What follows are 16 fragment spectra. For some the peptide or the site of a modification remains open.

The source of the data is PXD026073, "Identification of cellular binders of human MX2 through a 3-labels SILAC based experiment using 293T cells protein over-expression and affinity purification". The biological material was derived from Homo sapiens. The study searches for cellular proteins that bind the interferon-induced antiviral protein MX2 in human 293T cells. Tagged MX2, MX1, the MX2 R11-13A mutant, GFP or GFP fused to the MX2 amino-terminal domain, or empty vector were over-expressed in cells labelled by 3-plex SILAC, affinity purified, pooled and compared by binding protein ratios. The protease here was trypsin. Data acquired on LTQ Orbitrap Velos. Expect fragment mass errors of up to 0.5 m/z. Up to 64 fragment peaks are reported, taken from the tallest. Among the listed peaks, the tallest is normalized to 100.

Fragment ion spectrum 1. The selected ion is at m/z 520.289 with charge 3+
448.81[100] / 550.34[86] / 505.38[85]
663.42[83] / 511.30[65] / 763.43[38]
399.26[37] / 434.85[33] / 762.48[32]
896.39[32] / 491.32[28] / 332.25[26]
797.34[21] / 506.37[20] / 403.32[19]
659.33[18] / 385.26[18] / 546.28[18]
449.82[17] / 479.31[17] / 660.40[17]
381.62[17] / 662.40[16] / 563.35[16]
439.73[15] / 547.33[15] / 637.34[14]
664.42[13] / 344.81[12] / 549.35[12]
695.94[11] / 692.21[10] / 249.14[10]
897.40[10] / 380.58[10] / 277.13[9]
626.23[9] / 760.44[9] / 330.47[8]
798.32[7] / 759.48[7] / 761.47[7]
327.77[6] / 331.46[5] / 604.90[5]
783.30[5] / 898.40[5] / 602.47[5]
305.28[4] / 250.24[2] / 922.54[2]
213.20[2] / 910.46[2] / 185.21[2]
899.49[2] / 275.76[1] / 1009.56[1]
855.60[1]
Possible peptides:
- SLHDALC(cam)VLAQTVK(+4): 99%
Modified residues: carbamidomethylation on C7 and a SILAC label on K14 | Explained intensity: 59% | Residues whose order the peaks leave open: L2-L6, T12-K14
Annotated peaks:
* 332.25 = y6²⁺
* 381.62 = y7²⁺
* 399.26 = b7²⁺
* 439.73 = b8-H2O²⁺
* 448.81 = b8²⁺
* 479.31 = y4
* 491.32 = y13³⁺
* 505.38 = b9²⁺
* 550.34 = y5
* 602.47 = y11-H2O²⁺
* 604.90 = b11²⁺
* 637.34 = b6
* 663.42 = y6
* 664.42 = y6 13C
* 695.94 = b13-H2O²⁺
* 762.48 = y7
* 797.34 = b7
* 798.32 = b7 13C
* 896.39 = b8
* 897.40 = b8 13C
* 922.54 = y8
* 1009.56 = b9

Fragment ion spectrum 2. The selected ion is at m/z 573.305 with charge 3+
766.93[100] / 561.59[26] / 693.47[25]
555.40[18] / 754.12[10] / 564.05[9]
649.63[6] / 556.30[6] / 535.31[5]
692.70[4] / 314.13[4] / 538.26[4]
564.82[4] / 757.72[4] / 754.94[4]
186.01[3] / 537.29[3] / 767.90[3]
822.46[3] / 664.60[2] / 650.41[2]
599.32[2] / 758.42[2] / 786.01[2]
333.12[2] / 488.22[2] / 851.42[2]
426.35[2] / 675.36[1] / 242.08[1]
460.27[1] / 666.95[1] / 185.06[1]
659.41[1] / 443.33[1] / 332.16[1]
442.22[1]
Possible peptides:
- GQFSTDELVAEVEK(+4)R(+6): 85%
- none of these: 15%
Modified residues: a SILAC label on K14 and a heavy SILAC label on R15 | Explained intensity: 49% | Residues whose order the peaks leave open: G1-Q2, S4-T5, D6-R15
Annotated peaks:
* 186.01 = b2
* 333.12 = b3
* 599.32 = y10²⁺
* 693.47 = y12²⁺
* 766.93 = y13²⁺

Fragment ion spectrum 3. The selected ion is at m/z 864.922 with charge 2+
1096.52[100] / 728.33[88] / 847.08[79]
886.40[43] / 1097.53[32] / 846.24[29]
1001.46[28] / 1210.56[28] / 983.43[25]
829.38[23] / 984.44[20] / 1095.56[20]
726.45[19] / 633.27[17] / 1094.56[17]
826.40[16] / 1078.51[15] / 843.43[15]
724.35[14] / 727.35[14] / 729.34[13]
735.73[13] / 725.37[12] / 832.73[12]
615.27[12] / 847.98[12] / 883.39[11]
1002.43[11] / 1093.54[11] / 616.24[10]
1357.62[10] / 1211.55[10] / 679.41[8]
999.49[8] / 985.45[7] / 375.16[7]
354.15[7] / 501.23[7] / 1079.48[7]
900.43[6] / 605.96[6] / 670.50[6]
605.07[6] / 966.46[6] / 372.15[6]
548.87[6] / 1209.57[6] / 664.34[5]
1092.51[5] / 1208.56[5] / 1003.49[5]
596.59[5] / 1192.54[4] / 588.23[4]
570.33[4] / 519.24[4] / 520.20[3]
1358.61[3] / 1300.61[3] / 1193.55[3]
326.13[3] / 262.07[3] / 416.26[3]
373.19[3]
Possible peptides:
- EEIFNPLGTPSQNM(ox)K(+8): 99%
Modified residues: oxidation on M14 and a heavy SILAC label on K15 | Explained intensity: 61% | Residues whose order the peaks leave open: P10-Q12, N13-K15
Annotated peaks:
* 354.15 = b3-H2O
* 372.15 = b3
* 416.26 = y3
* 501.23 = b4-H2O
* 519.24 = b4
* 548.87 = y10²⁺
* 605.96 = y11²⁺
* 615.27 = b5-H2O
* 633.27 = b5
* 679.41 = y12²⁺
* 728.33 = y6
* 729.34 = y6 13C
* 735.73 = y13²⁺
* 826.40 = b7-NH3
* 829.38 = y7
* 843.43 = b7
* 883.39 = b8-NH3
* 886.40 = y8
* 900.43 = b8
* 983.43 = b9-H2O
* 999.49 = y9
* 1001.46 = b9
* 1002.43 = b9 13C
* 1078.51 = y10-H2O
* 1096.52 = y10
* 1097.53 = y10 13C
* 1192.54 = y11-H2O
* 1210.56 = y11
* 1211.55 = y11 13C
* 1357.62 = y12
* 1358.61 = y12 13C

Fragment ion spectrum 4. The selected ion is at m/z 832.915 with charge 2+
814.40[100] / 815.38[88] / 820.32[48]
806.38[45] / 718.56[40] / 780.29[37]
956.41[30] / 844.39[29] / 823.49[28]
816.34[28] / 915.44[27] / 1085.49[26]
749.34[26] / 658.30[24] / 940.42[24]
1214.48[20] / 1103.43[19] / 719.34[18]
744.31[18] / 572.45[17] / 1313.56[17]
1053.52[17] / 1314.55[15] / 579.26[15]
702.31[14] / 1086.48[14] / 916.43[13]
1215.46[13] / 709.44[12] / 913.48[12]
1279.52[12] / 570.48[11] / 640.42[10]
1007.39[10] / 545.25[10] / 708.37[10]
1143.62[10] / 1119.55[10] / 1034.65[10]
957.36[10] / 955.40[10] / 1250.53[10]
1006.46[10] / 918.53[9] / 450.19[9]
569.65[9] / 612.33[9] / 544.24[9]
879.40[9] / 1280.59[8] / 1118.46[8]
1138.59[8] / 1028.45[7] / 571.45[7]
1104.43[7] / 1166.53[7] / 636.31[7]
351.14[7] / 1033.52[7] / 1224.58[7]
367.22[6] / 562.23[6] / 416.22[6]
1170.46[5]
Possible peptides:
- EVWFFGLQYQDTK(+4): 99%
Modified residues: a SILAC label on K13 | Explained intensity: 22% | Residues whose order the peaks leave open: E1-V2, D11-K13
Annotated peaks:
* 367.22 = y3
* 450.19 = y7²⁺
* 544.24 = b4-H2O
* 562.23 = b4
* 658.30 = y5
* 709.44 = b5
* 718.56 = y11²⁺
* 879.40 = b7
* 956.41 = y8
* 957.36 = y8 13C
* 1007.39 = b8
* 1085.49 = y9-H2O
* 1086.48 = y9-H2O 13C
* 1103.43 = y9
* 1104.43 = y9 13C
* 1170.46 = b9
* 1250.53 = y10

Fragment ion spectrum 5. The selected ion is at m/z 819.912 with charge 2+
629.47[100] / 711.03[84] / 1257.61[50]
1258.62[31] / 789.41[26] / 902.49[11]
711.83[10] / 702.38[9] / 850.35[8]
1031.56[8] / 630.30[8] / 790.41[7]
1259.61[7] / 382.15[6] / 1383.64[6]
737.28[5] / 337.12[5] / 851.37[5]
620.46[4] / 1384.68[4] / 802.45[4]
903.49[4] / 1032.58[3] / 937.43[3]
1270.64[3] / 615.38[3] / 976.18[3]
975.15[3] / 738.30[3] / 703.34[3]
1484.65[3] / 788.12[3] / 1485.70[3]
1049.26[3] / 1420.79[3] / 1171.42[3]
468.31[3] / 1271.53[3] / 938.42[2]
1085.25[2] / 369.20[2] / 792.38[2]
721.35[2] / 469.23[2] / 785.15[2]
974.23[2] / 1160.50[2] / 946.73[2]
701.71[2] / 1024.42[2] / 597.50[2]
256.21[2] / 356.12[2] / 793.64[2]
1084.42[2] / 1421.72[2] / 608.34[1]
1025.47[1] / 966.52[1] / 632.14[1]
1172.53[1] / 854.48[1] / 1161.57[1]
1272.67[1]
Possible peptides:
- AFYPEEISSM(ox)VLTK(+8): 99%
Modified residues: oxidation on M10 and a heavy SILAC label on K14 | Explained intensity: 83% | Residues whose order the peaks leave open: A1-F2, P4-E5
Annotated peaks:
* 256.21 = y2
* 369.20 = y3
* 382.15 = b3
* 468.31 = y4
* 615.38 = y5
* 629.47 = y11²⁺
* 702.38 = y6
* 703.34 = y6 13C
* 711.03 = y12²⁺
* 737.28 = b6
* 738.30 = b6 13C
* 789.41 = y7
* 790.41 = y7 13C
* 850.35 = b7
* 851.37 = b7 13C
* 902.49 = y8
* 903.49 = y8 13C
* 937.43 = b8
* 938.42 = b8 13C
* 1024.42 = b9
* 1025.47 = b9 13C
* 1031.56 = y9
* 1032.58 = y9 13C
* 1171.42 = b10
* 1172.53 = b10 13C
* 1257.61 = y11
* 1258.62 = y11 13C
* 1270.64 = b11
* 1271.53 = b11 13C
* 1383.64 = b12
* 1384.68 = b12 13C
* 1420.79 = y12
* 1421.72 = y12 13C
* 1484.65 = b13
* 1485.70 = b13 13C

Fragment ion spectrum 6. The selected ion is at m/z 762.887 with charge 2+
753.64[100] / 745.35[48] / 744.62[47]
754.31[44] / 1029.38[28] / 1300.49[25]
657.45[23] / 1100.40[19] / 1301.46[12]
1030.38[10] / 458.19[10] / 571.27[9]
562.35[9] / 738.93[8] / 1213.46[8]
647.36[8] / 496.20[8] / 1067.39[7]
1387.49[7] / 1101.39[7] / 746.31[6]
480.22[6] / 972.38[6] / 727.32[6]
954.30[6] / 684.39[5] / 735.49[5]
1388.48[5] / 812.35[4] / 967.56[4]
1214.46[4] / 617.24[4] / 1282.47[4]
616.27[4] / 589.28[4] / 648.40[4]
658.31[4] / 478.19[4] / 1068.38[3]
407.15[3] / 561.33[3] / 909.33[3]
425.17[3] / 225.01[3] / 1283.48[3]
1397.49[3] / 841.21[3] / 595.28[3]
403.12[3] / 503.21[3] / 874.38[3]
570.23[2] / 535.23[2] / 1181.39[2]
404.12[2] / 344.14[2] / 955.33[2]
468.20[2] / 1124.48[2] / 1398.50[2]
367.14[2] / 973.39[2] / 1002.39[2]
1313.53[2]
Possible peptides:
- HSSLAGC(cam)QIINYR(+6): 99%
Modified residues: carbamidomethylation on C7 and a heavy SILAC label on R13 | Explained intensity: 54% | Residues whose order the peaks leave open: Y12-R13
Annotated peaks:
* 225.01 = b2
* 344.14 = y2
* 407.15 = b4-H2O
* 425.17 = b4
* 458.19 = y3
* 468.20 = a5
* 478.19 = b5-H2O
* 496.20 = b5
* 535.23 = b6-H2O
* 571.27 = y4
* 684.39 = y5
* 753.64 = prec-H2O²⁺
* 812.35 = y6
* 841.21 = b8
* 954.30 = b9
* 972.38 = y7
* 973.39 = y7 13C
* 1029.38 = y8
* 1030.38 = y8 13C
* 1067.39 = b10
* 1068.38 = b10 13C
* 1100.40 = y9
* 1101.39 = y9 13C
* 1181.39 = b11
* 1213.46 = y10
* 1214.46 = y10 13C
* 1282.47 = y11-H2O
* 1300.49 = y11
* 1301.46 = y11 13C
* 1387.49 = y12
* 1388.48 = y12 13C

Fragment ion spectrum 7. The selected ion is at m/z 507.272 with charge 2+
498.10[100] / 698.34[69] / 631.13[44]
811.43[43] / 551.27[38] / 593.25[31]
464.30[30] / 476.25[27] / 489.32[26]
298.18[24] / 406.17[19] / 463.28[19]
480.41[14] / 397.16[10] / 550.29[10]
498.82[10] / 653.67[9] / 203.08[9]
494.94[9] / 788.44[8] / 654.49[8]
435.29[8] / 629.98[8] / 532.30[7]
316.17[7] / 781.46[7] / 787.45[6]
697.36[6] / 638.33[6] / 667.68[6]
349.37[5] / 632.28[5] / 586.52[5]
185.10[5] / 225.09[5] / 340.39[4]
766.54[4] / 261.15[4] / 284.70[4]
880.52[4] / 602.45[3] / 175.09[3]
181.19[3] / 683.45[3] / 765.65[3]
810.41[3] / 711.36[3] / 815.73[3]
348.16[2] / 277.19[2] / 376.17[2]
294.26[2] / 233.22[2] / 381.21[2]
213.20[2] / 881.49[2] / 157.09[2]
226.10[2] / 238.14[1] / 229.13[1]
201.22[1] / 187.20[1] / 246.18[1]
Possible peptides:
- TTIFSPEGR(+6): 99%
Modified residues: a heavy SILAC label on R9 | Explained intensity: 57% | Residues whose order the peaks leave open: P6-E7
Annotated peaks:
* 175.09 = a2
* 181.19 = y1
* 185.10 = b2-H2O
* 203.08 = b2
* 238.14 = y2
* 298.18 = b3-H2O
* 316.17 = b3
* 397.16 = y7-H2O²⁺
* 406.17 = y7²⁺
* 435.29 = a4
* 463.28 = b4
* 464.30 = y4
* 498.10 = prec-H2O²⁺
* 532.30 = b5-H2O
* 550.29 = b5
* 551.27 = y5
* 698.34 = y6
* 811.43 = y7

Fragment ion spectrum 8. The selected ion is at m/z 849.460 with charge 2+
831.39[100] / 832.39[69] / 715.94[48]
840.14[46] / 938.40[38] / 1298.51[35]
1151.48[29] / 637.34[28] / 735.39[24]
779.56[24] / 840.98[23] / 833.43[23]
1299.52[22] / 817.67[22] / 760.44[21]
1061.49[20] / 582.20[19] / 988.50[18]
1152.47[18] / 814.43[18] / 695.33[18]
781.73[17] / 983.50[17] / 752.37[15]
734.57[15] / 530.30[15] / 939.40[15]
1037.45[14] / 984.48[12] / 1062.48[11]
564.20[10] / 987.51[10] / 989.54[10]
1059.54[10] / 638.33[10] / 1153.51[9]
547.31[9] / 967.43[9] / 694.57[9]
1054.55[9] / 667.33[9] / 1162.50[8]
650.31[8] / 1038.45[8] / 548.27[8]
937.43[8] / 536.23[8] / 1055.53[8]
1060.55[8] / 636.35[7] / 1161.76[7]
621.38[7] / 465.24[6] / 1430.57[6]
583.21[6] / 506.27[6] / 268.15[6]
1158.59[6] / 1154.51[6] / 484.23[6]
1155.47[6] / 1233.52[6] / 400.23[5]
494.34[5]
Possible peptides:
- GPIK(+4)FNVWDTAGQEK(+4): 99%
Modified residues: a SILAC label on K4 and a SILAC label on K15 | Explained intensity: 46% | Residues whose order the peaks leave open: G1-I3, G12-K15
Annotated peaks:
* 268.15 = b3
* 400.23 = b4
* 465.24 = y4
* 530.30 = b5-NH3
* 536.23 = y5
* 547.31 = b5
* 637.34 = y6
* 638.33 = y6 13C
* 650.31 = y11²⁺
* 715.94 = y12²⁺
* 735.39 = y7-NH3
* 752.37 = y7
* 760.44 = b7
* 840.14 = prec-H2O²⁺
* 938.40 = y8
* 939.40 = y8 13C
* 1037.45 = y9
* 1038.45 = y9 13C
* 1061.49 = b9
* 1062.48 = b9 13C
* 1151.48 = y10
* 1152.47 = y10 13C
* 1162.50 = b10
* 1233.52 = b11
* 1298.51 = y11
* 1299.52 = y11 13C
* 1430.57 = y12

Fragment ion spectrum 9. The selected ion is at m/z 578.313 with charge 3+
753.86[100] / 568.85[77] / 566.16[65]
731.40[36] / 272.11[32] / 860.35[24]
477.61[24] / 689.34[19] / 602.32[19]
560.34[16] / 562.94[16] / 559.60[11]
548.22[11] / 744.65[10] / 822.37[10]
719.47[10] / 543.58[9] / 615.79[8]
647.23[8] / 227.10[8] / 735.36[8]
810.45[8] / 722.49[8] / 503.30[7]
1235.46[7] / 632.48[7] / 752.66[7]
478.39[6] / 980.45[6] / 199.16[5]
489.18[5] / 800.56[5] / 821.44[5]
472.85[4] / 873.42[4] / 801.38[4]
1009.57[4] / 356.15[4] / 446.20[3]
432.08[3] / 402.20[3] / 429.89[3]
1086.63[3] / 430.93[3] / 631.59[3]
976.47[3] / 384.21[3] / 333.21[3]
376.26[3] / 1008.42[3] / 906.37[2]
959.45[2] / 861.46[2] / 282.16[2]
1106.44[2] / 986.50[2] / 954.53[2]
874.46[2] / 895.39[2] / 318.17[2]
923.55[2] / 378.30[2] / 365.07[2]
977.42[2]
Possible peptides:
- IIEFVPTK(cam)TPYDPR: 55%
- none of these: 45%
Annotated peaks:
* 199.16 = a2
* 227.10 = b2
* 272.11 = y2
* 356.15 = b3
* 503.30 = b4
* 543.58 = b9²⁺
* 566.16 = y9²⁺
* 602.32 = b5
* 615.79 = y10²⁺
* 647.23 = y5
* 689.34 = y11²⁺
* 731.40 = b12²⁺
* 753.86 = y12²⁺
* 810.45 = y13²⁺
* 1086.63 = b9

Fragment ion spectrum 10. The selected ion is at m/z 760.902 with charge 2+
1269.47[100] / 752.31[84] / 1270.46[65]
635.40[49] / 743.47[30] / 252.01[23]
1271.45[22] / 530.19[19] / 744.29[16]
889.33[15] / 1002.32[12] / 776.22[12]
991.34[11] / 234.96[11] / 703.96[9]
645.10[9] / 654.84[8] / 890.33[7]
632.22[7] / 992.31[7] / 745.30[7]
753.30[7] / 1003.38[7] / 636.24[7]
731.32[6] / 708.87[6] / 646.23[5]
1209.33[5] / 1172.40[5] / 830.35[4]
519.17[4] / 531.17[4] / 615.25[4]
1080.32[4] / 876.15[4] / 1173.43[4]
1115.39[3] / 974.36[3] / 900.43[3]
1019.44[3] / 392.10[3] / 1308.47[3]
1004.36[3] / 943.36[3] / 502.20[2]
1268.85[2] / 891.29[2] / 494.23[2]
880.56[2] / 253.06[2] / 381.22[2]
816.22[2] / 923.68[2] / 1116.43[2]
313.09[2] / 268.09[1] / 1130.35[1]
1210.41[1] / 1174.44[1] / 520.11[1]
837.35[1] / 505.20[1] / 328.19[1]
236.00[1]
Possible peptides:
- NHPGLLLMDTTFR(+6): 99%
Modified residues: a heavy SILAC label on R13 | Explained intensity: 74% | Residues whose order the peaks leave open: T10-R13
Annotated peaks:
* 234.96 = b2-NH3
* 252.01 = b2
* 502.20 = b5-NH3
* 519.17 = b5
* 520.11 = b5 13C
* 530.19 = y4
* 531.17 = y4 13C
* 615.25 = b6-NH3
* 632.22 = b6
* 635.40 = y11²⁺
* 645.10 = y5
* 703.96 = y12²⁺
* 745.30 = b7
* 752.31 = prec-H2O²⁺
* 776.22 = y6
* 889.33 = y7
* 890.33 = y7 13C
* 974.36 = b9-NH3
* 991.34 = b9
* 992.31 = b9 13C
* 1002.32 = y8
* 1003.38 = y8 13C
* 1115.39 = y9
* 1116.43 = y9 13C
* 1172.40 = y10
* 1173.43 = y10 13C
* 1269.47 = y11
* 1270.46 = y11 13C

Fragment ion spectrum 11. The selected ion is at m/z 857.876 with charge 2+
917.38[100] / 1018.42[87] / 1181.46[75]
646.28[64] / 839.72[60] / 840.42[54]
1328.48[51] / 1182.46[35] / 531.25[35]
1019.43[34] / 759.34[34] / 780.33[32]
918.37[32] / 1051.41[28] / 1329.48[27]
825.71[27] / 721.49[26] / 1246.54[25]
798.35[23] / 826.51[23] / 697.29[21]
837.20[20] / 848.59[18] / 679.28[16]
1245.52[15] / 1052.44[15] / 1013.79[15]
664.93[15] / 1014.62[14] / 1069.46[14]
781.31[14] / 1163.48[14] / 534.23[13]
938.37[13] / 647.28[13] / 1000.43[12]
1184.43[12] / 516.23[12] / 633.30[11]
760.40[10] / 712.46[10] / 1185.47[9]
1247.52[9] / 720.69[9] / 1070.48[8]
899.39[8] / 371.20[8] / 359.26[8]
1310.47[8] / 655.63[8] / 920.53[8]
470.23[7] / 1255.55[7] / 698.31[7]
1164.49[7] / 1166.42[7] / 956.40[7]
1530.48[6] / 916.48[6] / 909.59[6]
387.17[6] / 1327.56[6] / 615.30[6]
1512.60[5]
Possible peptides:
- GTDIM(ox)YTGTLDC(cam)WR(+10): 99%
Modified residues: oxidation on M5, carbamidomethylation on C12 and a heavy SILAC label on R14 | Explained intensity: 73% | Residues whose order the peaks leave open: G1-D3, G8-T9
Annotated peaks:
* 359.26 = a4
* 371.20 = y2
* 387.17 = b4
* 516.23 = b5-H2O
* 531.25 = y3
* 534.23 = b5
* 646.28 = y4
* 647.28 = y4 13C
* 664.93 = y10²⁺
* 679.28 = b6-H2O
* 697.29 = b6
* 698.31 = b6 13C
* 712.46 = y11-H2O²⁺
* 721.49 = y11²⁺
* 759.34 = y5
* 760.40 = y5 13C
* 780.33 = b7-H2O
* 781.31 = b7-H2O 13C
* 798.35 = b7
* 899.39 = y7-H2O
* 917.38 = y7
* 918.37 = y7 13C
* 938.37 = b9-H2O
* 956.40 = b9
* 1000.43 = y8-H2O
* 1018.42 = y8
* 1019.43 = y8 13C
* 1051.41 = b10-H2O
* 1052.44 = b10-H2O 13C
* 1069.46 = b10
* 1070.48 = b10 13C
* 1163.48 = y9-H2O
* 1166.42 = b11-H2O
* 1181.46 = y9
* 1182.46 = y9 13C
* 1184.43 = b11
* 1185.47 = b11 13C
* 1310.47 = y10-H2O
* 1327.56 = b12-NH3
* 1328.48 = y10
* 1329.48 = y10 13C
* 1512.60 = b13-H2O
* 1530.48 = b13

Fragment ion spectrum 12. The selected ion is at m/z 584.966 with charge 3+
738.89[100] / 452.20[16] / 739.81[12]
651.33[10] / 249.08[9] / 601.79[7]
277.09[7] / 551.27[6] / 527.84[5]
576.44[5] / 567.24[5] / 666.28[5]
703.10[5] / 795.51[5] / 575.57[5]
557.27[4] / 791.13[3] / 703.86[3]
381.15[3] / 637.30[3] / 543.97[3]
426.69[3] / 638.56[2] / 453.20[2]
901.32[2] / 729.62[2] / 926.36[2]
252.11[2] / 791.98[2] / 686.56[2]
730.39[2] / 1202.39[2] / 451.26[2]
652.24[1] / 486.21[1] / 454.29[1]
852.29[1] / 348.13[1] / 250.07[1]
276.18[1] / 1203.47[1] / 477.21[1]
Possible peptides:
- YLAEK(+4)YEWDVAEAR(+6): 99%
Modified residues: a SILAC label on K5 and a heavy SILAC label on R14 | Explained intensity: 70% | Residues whose order the peaks leave open: K5-E7, A13-R14
Annotated peaks:
* 249.08 = a2
* 252.11 = y2
* 277.09 = b2
* 348.13 = b3
* 381.15 = y3
* 426.69 = y7²⁺
* 452.20 = y4
* 453.20 = y4 13C
* 477.21 = b4
* 551.27 = y5
* 601.79 = b9²⁺
* 651.33 = b10²⁺
* 666.28 = y6
* 738.89 = y12²⁺
* 795.51 = y13²⁺
* 901.32 = b7

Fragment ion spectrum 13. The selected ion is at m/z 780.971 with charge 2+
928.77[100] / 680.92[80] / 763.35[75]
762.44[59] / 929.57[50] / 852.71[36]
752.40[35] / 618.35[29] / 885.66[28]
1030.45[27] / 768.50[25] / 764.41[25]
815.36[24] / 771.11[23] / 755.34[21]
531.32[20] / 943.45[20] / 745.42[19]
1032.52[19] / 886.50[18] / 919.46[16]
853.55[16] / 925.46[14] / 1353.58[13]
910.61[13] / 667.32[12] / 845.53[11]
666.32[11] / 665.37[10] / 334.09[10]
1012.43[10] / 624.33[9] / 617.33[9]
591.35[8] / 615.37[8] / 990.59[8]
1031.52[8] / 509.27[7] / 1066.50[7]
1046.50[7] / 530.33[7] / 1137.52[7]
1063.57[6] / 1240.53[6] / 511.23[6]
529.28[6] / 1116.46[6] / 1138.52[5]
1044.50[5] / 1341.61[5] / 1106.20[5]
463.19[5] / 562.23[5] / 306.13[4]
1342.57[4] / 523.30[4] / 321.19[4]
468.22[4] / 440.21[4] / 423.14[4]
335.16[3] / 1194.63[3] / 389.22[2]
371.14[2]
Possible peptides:
- SALASVIMGLSPILGK(+4): 70%
- none of these: 30%
Annotated peaks:
* 321.19 = y3
* 511.23 = b6-H2O
* 529.28 = b6
* 531.32 = y5
* 618.35 = y6
* 624.33 = b7-H2O
* 755.34 = b8-H2O
* 919.46 = y9
* 925.46 = b10-H2O
* 943.45 = b10
* 1012.43 = b11-H2O
* 1030.45 = b11
* 1031.52 = b11 13C
* 1032.52 = y10
* 1240.53 = b13
* 1353.58 = b14

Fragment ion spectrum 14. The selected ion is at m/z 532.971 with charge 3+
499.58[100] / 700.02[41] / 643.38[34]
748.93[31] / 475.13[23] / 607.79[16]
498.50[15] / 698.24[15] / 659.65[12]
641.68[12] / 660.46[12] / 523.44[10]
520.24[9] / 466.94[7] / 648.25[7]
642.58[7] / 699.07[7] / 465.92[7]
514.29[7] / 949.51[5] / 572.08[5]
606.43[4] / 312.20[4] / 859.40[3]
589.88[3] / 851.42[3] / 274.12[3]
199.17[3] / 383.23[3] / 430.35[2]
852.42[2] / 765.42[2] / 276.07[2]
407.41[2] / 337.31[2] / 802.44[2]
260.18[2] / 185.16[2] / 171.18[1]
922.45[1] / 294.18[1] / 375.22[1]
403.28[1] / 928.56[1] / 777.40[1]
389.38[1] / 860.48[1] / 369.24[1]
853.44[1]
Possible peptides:
- TPIAAGHPSMNLLLR(+6): 99%
Modified residues: a heavy SILAC label on R15 | Explained intensity: 63% | Residues whose order the peaks leave open: A5-H7, P8-S9, M10-N11, L12-R15
Annotated peaks:
* 199.17 = b2
* 312.20 = b3
* 475.13 = y8²⁺
* 499.58 = y14³⁺
* 520.24 = y4
* 607.79 = y11²⁺
* 643.38 = y12²⁺
* 648.25 = b7
* 700.02 = y13²⁺
* 748.93 = y14²⁺
* 765.42 = y6
* 949.51 = y8

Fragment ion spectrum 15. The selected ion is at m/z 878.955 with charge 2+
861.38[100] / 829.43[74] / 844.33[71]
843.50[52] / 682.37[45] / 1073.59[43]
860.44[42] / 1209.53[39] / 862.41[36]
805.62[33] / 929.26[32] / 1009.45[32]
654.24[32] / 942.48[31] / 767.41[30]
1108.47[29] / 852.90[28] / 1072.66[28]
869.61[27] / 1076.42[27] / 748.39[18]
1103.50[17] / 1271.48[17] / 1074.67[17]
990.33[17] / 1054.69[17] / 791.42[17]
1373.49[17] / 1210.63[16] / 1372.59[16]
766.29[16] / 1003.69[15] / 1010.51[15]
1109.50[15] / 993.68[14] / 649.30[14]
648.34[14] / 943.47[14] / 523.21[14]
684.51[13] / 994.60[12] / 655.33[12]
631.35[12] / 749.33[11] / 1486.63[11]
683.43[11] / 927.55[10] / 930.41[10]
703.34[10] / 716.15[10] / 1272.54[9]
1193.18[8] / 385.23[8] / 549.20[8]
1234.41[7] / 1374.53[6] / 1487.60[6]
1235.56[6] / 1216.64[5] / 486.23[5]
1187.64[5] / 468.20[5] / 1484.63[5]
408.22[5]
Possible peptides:
- VGEVTYVELLMDAEGK(+4): 99%
Modified residues: a SILAC label on K16 | Explained intensity: 33% | Residues whose order the peaks leave open: G2-V4, E8-L9, A13-K16
Annotated peaks:
* 385.23 = b4
* 408.22 = y4
* 468.20 = b5-H2O
* 486.23 = b5
* 523.21 = y5
* 631.35 = b6-H2O
* 649.30 = b6
* 654.24 = y6
* 655.33 = y6 13C
* 748.39 = b7
* 749.33 = b7 13C
* 767.41 = y7
* 829.43 = y15²⁺
* 990.33 = b9
* 1009.45 = y9
* 1010.51 = y9 13C
* 1103.50 = b10
* 1108.47 = y10
* 1109.50 = y10 13C
* 1216.64 = b11-H2O
* 1234.41 = b11
* 1235.56 = b11 13C
* 1271.48 = y11
* 1272.54 = y11 13C
* 1372.59 = y12
* 1373.49 = y12 13C

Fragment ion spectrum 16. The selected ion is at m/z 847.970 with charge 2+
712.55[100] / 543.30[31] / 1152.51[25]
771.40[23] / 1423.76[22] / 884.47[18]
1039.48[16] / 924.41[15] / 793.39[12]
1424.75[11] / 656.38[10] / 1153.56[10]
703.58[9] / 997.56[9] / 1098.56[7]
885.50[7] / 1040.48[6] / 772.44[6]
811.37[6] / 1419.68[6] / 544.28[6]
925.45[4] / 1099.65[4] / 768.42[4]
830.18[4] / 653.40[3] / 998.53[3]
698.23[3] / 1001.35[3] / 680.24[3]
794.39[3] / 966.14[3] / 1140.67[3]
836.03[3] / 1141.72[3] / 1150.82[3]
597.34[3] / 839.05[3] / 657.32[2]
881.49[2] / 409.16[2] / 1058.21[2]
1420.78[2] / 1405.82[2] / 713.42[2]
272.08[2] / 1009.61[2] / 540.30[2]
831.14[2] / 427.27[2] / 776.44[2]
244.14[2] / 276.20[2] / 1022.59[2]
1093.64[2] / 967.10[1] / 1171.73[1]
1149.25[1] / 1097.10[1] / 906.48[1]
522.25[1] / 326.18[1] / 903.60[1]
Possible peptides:
- (cam)-DVPDLTLIDLPGITR: 60%
- D(cam)VPDLTLIDLPGITR: 15%
- none of these: 25%
Too few site-determining ions to place the modification firmly.
Annotated peaks for the leading candidate:
* 272.08 = b2
* 276.20 = y2
* 543.30 = y5
* 544.28 = y5 13C
* 597.34 = b5
* 656.38 = y6
* 657.32 = y6 13C
* 680.24 = b6-H2O
* 698.23 = b6
* 703.58 = y13-H2O²⁺
* 712.55 = y13²⁺
* 771.40 = y7
* 772.44 = y7 13C
* 793.39 = b7-H2O
* 811.37 = b7
* 839.05 = prec-H2O²⁺
* 884.47 = y8
* 885.50 = y8 13C
* 906.48 = b8-H2O
* 924.41 = b8
* 925.45 = b8 13C
* 997.56 = y9
* 998.53 = y9 13C
* 1039.48 = b9
* 1040.48 = b9 13C
* 1098.56 = y10
* 1099.65 = y10 13C
* 1152.51 = b10
* 1153.56 = b10 13C
* 1405.82 = y13-H2O
* 1419.68 = b13
* 1420.78 = b13 13C
* 1423.76 = y13
* 1424.75 = y13 13C